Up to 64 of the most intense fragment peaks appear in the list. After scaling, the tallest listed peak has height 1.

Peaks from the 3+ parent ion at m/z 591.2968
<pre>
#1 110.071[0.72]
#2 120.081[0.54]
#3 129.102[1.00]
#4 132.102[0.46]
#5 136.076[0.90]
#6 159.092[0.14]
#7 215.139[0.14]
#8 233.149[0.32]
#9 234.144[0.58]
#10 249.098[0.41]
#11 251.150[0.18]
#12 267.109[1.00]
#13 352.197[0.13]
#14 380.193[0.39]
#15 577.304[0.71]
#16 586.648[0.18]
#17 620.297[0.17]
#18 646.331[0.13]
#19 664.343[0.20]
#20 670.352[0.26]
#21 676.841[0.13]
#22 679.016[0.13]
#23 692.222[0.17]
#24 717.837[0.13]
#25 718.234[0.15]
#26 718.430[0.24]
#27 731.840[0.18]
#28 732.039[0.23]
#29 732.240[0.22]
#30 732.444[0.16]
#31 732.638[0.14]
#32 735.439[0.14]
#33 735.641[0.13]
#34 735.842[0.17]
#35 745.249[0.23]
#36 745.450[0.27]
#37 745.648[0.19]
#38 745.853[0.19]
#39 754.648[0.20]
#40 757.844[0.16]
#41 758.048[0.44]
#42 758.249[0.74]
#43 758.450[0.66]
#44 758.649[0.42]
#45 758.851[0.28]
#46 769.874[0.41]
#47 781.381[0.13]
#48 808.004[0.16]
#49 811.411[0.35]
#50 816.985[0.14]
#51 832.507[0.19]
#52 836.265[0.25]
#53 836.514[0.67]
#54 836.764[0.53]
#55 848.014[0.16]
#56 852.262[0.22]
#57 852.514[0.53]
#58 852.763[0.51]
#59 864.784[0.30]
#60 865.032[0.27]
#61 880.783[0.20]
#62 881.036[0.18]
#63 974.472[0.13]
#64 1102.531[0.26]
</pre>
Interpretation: SRFATTFYQHLADSK
Match probability: 99%
Calculated mass: 1770.8689 Da
Intensity explained: 29%
Bonds covered: 7 of 14
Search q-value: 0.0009
Protein: Antithrombin-III (SERPINC1, P01008)
Protein positions: 88-102
Protein's organism: Homo sapiens
Neutral mass: 1770.869 Da
Order not fixed by the main ion series: S1-T6, A12-D13, S14-K15
Ion assignments:
| m/z | ion |
|---|---|
| 234.144 | y2 |
| 670.352 | y6 |
| 664.343 | b6 |
| 811.411 | b7 |
| 974.472 | b8 |
| 1102.531 | b9 |
| 620.297 | b10²⁺ |
| 676.841 | b11²⁺ |
| 769.874 | b13²⁺ |
| 129.102 | y1-H2O |
| 781.381 | y7-NH3 |
| 646.331 | b6-H2O |
| 110.071 | H immonium |
| 120.081 | F immonium |
| 136.076 | Y immonium |

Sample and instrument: The sample is from Homo sapiens. Conditions of this sample: material: brain tumor tissue; clinical group: medulloblastoma; extract: HLA class II immunoprecipitation (Tü39 and L243). Protease treatment was omitted before the peptides were measured. How were the spectra acquired? On Orbitrap Fusion Lumos, using HCD.